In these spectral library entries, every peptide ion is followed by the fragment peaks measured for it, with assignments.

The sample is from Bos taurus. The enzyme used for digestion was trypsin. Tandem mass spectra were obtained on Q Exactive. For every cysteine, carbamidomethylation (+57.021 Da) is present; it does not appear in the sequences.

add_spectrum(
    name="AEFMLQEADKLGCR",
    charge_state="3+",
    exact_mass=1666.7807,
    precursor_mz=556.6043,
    mz=[101.072,102.056,104.054,110.072,112.076,120.082,127.087,128.071,129.103,130.066,130.087,131.119,136.076,141.066,147.113,155.082,157.134,159.077,159.092,163.112,169.134,173.093,175.120,181.098,185.166,187.072,190.124,197.129,201.088,201.124,201.946,201.957,201.963,203.119,210.026,213.088,214.120,217.138,221.129,229.119,229.156,234.146,242.151,245.133,251.122,258.109,277.119,279.117,283.141,301.192,302.309,303.135,316.696,317.197,327.204,342.711,343.213,347.230,348.157,372.731,373.192,385.238,385.739,390.150,392.173,415.163,428.265,428.771,465.728,471.297,494.299,505.257,513.825,529.757,530.249,538.763,539.321,544.322,547.287,547.819,577.786,595.306,628.380,633.353,660.826,677.859,681.381,689.893,696.373,734.360,748.380,797.421,799.381,819.417,908.454,926.466,948.460,1059.493,1076.517,1189.604],
    intensity=[7,33,9,7,7,71,5,4,21,6,5,9,26,6,9,29,5,34,14,10,8,100,21,6,4,21,5,5,76,20,5,9,13,30,4,6,10,13,5,13,16,11,16,4,40,10,5,34,5,7,14,5,5,8,5,5,11,6,19,5,4,12,44,5,25,4,7,8,4,4,7,16,6,11,12,15,4,5,5,6,6,51,6,25,35,6,4,5,5,49,18,20,4,35,5,15,46,6,27,15],
    annotation=["immonium Q","immonium E","immonium M","","","immonium F","","","","","","","","","","","","internal AD-CO","","","","a2+","y1+","","","internal AD","","","b2+","","","","","","","","","internal ML-CO","","","","","internal LQ","internal ML","internal FM-CO","internal QE","internal EF","internal FM","","","","","","","","","","","b3+","","internal MLQ","","","","y3+","","","","y8-H2O++","","","y4+","","y9-H2O++","y9-NH3++","y9++","","","","","","y10++","","y5+","y11++","","","","","y12++","y6+","","","y7+","","","y8+","y9-NH3+","y9+","y10+"]
)
Assignment confidence: very high, 99%

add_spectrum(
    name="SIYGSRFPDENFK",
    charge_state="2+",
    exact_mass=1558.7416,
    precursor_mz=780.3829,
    mz=[101.072,110.072,120.082,129.103,130.087,136.076,141.103,147.113,156.077,169.098,169.134,171.150,173.129,175.120,197.129,199.181,201.124,210.026,213.161,216.099,227.176,228.135,240.135,243.109,243.135,260.198,265.119,266.151,278.115,282.183,293.115,294.182,302.309,302.320,303.146,325.225,338.183,349.184,353.220,374.216,379.163,391.199,407.159,408.225,427.196,519.258,537.268,542.227,559.297,595.684,621.298,623.352,646.328,664.345,671.353,671.878,672.380,680.321,708.330,720.910,720.941,744.348,760.371,770.421,771.967,795.362,811.410,823.376,843.402,850.481,853.333,859.439,894.461,921.517,927.516,942.428,946.473,949.578,970.490,979.604,991.516,993.560,1013.506,1023.495,1106.596,1107.605,1142.595,1152.533,1196.597,1197.575,1205.672,1206.667,1266.576,1319.752,1342.613,1359.632,1385.647,1386.655,1390.788,1413.645],
    intensity=[10,29,86,75,27,79,7,53,11,27,20,26,93,36,11,11,34,22,7,8,11,7,29,6,7,6,20,7,9,21,9,35,100,33,9,12,34,6,12,9,7,8,7,9,12,7,29,27,7,6,23,11,12,7,9,7,11,8,22,6,7,8,41,40,7,49,9,9,9,12,7,25,10,21,23,22,76,11,7,7,73,9,6,37,35,38,31,24,8,9,10,12,32,11,13,30,6,8,9,8],
    annotation=["","","immonium F","y1-H2O+","y1-NH3+","immonium Y","","y1+","","","","","a2+","","","","b2+","","","","","","","","","","","","","","","y2+","","","","","","","","","","y3-NH3+","","y3+","","y4-H2O+","y4+","","","","","","b6-H2O+","b6+","","","","y11++","","","","","","","","","b7+","","","","","","","","","","","","","","","","","b9+","","","","b10+","","","","","b11+","","y11-NH3+","y11+","a12+","a12+ M+1","","b12+"]
)
Assignment confidence: very high, 98%

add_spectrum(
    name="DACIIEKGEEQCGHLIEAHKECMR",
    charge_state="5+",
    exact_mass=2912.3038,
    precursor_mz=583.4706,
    mz=[110.072,120.082,129.103,130.087,131.082,133.044,136.076,141.067,147.113,157.134,159.077,159.114,173.129,175.120,185.129,186.088,187.072,187.109,187.145,199.181,201.124,204.099,210.026,215.140,227.177,240.099,240.135,243.135,246.128,258.110,258.146,265.120,274.123,284.173,293.115,302.307,302.318,341.184,347.103,357.178,359.193,362.169,391.686,392.184,431.242,454.232,455.210,466.217,497.240,504.745,543.802,544.305,546.269,546.459,546.659,548.260,553.759,554.010,554.261,565.264,565.305,574.357,574.775,581.518,581.768,586.271,586.522,595.235,614.291,614.541,641.302,642.562,642.813,643.063,643.824,661.296,678.317,682.569,682.820,683.071,695.310,703.077,706.323,712.353,723.330,738.008,740.864,767.414,775.019,781.023,808.365,818.718,819.053,822.382,860.391,873.481,909.413,963.493,1008.482,1042.463],
    intensity=[16,10,35,7,8,45,24,13,14,8,100,5,16,19,7,7,29,6,14,16,11,6,15,15,7,5,41,11,45,9,9,8,15,6,8,21,20,8,31,24,10,5,5,6,8,5,14,18,8,12,6,8,7,6,6,11,7,7,8,20,14,21,6,11,8,6,5,17,21,30,6,29,26,30,8,12,6,32,34,35,14,6,7,8,14,14,6,8,6,10,39,8,17,8,5,5,73,10,17,6],
    annotation=["immonium H","","","","","immonium C(cam)","","","","","a2+","","","y1+","","","b2+","","","","","","","","","","","","","","","","","","","","","","b3+","","","y5++","","","","","","y7++","","","","","","","","","","","","","","","","","","","","y4+","","","","","","","y10++","","","","","","y17+++","","","y11++","y5+","y18+++","y12++","","","y19+++","","y20+++","y20+++ M+1","","y6+","","","","","y17++"]
)
Assignment confidence: very high, 99%

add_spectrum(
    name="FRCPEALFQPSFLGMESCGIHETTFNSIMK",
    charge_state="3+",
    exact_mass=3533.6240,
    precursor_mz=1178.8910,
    mz=[101.076,104.054,110.072,120.082,127.769,129.102,130.092,130.414,131.059,138.063,147.114,157.103,165.103,167.084,175.112,185.108,233.137,260.145,261.137,267.110,276.136,278.154,287.152,288.183,302.299,304.175,314.153,332.163,391.239,437.718,445.245,464.210,478.271,502.264,511.253,575.283,592.315,593.303,604.295,633.318,658.320,667.826,689.349,690.312,731.854,739.385,740.859,741.360,761.344,769.365,797.402,812.881,825.913,840.433,846.419,874.429,877.400,941.481,942.922,943.441,971.434,1021.498,1027.977,1043.518,1070.526,1121.563,1132.595,1148.828,1149.562,1164.544,1165.025,1168.207,1172.886,1173.219,1193.554,1207.584,1233.070,1239.625,1249.076,1297.592,1333.643,1348.114,1377.694,1399.142,1472.675,1480.711,1529.195,1529.697,1537.725,1563.707,1565.735,1572.713,1593.799,1620.250,1624.754,1629.256,1650.818,1753.793,1911.907,1941.863],
    intensity=[8,9,12,39,7,29,21,6,85,7,40,5,5,6,7,10,5,9,7,5,15,84,10,5,6,17,12,12,12,8,7,11,20,6,10,19,15,6,42,5,8,5,9,17,10,10,6,7,15,8,8,20,9,10,5,33,7,22,6,7,14,34,9,6,25,10,5,5,100,8,12,6,14,35,25,37,12,6,6,13,8,6,12,5,5,9,5,11,9,9,5,8,10,5,12,7,5,6,5,7],
    annotation=["","immonium M","immonium H","immonium F","","y1-H2O+","","","","","y1+","","","","","","","y2-H2O+","","internal HE","internal FQ","y2+","b2-NH3+","","","b2+","internal PSF-H2O","internal PSF","y3+","b7++","internal PSFL","b3+","y4+","","b8++","b9++","y5+","","y10++","","b11-H2O++","","y12++","b5+","b12-H2O++","y6+","b12++","b12++ M+1","b6+","y13++","b13++","y14++","b14++","y7+","","b7+","y15++","y8+","y16++","","y17++","b8+","y18++","","y9+","a9+","","","b9+","b20++","","","precursor-H2O+++","precursor-NH3+++","y21++","y10+","b21++","","y22-NH3++","b22++","b11+","b23++","y12+","","","b12+","b26++","b26++ M+1","y13+","b27-H2O++","","b27++","b13+","b28-H2O++","y14+","b28++","b14+","y15+","","y17+"]
)
Assignment confidence: very high, 99%

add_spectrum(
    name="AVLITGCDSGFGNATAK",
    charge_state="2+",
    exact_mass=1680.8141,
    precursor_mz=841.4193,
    mz=[110.072,112.076,129.103,130.087,138.092,143.119,147.113,157.134,171.114,175.120,185.129,195.114,199.181,201.825,201.834,201.842,201.847,213.161,215.140,218.151,223.156,227.176,239.177,242.151,251.151,258.146,276.157,284.198,302.311,313.225,319.199,341.220,369.288,375.225,385.246,390.236,397.282,414.215,424.257,498.330,548.343,561.302,600.255,608.312,616.636,643.279,652.408,671.019,685.343,686.357,699.438,700.438,708.370,713.338,720.449,723.853,724.452,753.427,761.464,765.391,770.402,778.417,778.919,796.531,806.521,816.513,820.312,820.715,822.515,823.515,824.492,834.126,834.722,837.524,837.734,837.778,837.925,846.515,852.425,864.525,867.469,871.564,931.568,940.470,947.560,948.399,949.579,963.596,965.573,967.360,967.448,1014.541,1127.483,1181.609,1184.504,1215.616,1268.530,1285.552,1371.707,1398.638],
    intensity=[20,8,13,8,4,20,14,24,53,6,16,13,19,8,14,28,13,4,9,8,8,18,13,28,8,4,4,100,39,12,5,9,9,9,8,4,13,14,4,4,4,11,7,4,4,7,4,4,4,17,4,4,4,15,4,5,4,4,7,13,4,45,59,4,5,9,8,4,8,10,18,4,4,9,8,4,5,11,19,19,8,17,22,7,15,13,48,4,21,4,21,4,18,7,59,25,4,96,8,14],
    annotation=["","","y1-H2O+","y1-NH3+","","a2+","y1+","","b2+","","","","","","","","","","","y2+","","","","","","","","b3+","","","y3+","","a4+","","internal LITG","y4+","b4+","","","b5+","","y6+","","","","y13++","","","","","","","y7+","","","","","","","y8+","","","","","","","","","","","","","","","","","","","y9+","","","","","","","","","","","","y10+","","y11+","","y12+","","y13-NH3+","y13+","","y14+"]
)
Assignment confidence: very high, 99%